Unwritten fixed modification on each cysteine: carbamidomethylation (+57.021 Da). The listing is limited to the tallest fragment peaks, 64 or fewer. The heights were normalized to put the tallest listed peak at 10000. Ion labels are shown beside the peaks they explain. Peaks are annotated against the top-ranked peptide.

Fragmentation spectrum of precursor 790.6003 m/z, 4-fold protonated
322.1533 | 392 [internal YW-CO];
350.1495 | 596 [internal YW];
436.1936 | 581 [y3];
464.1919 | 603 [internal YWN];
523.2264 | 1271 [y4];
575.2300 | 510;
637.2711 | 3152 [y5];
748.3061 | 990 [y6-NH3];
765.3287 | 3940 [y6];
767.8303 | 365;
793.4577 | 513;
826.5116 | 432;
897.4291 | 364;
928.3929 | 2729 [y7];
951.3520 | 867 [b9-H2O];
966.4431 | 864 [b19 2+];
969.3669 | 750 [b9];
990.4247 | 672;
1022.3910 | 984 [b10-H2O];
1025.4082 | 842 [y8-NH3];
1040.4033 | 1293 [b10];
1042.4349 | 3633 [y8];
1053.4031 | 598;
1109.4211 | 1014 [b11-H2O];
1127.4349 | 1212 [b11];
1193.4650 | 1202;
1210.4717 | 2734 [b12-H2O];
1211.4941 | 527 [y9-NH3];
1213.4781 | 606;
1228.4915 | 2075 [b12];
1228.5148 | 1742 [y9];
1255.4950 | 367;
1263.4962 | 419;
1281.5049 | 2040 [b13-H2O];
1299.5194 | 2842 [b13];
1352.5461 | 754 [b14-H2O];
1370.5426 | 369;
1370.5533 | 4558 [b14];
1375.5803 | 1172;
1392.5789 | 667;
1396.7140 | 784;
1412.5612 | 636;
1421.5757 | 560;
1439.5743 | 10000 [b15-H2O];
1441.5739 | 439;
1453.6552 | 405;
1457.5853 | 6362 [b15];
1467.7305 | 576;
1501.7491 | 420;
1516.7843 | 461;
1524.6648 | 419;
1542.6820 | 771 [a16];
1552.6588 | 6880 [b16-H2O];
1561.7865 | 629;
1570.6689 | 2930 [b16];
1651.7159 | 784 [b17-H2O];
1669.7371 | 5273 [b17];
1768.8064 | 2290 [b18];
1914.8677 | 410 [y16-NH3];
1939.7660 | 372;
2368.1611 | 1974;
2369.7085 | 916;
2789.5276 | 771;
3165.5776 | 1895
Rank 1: TAHHCGM(+15.99)GTASTAASIVVYWNYQNSTCR - 98%
Backbone bonds with an ion: 17 of 27
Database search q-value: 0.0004
Protein's organism: Achromobacter lyticus
Neutral mass: 3158.372 Da
Peptide ends: one end was not made by the enzyme

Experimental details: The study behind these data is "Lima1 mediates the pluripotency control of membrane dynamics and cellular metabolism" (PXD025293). The sample comes from Mus musculus. The digestion used trypsin. Tandem mass spectra were obtained on timsTOF Pro. Processing: isotope clusters collapsed and converted to charge 1; other peaks left as measured.